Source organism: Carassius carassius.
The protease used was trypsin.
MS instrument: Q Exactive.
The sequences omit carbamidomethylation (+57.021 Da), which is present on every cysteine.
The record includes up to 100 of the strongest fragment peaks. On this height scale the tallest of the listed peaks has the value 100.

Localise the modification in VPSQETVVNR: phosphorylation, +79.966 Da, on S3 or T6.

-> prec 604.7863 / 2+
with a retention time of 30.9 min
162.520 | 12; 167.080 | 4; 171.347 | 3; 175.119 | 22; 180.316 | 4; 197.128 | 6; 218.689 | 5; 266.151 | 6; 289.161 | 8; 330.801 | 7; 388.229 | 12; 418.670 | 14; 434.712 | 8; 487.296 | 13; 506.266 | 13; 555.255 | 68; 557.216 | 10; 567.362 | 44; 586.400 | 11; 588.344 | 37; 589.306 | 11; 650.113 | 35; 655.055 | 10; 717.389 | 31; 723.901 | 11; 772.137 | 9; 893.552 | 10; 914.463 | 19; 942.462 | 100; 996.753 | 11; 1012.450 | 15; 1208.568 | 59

y5 at 588.344 and y6 at 717.389: consistent with S3, not with T6. Modified at S3: VPS(+79.97)QETVVNR.

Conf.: confident
What each peak is:
555.255 y9²⁺
1208.568 parent
588.344 y5
717.389 y6
175.119 y1
914.463 y8-H3PO4
1012.450 y8
487.296 y4
506.266 y9-H3PO4²⁺
388.229 y3
289.161 y2
197.128 b2
266.151 b3-H3PO4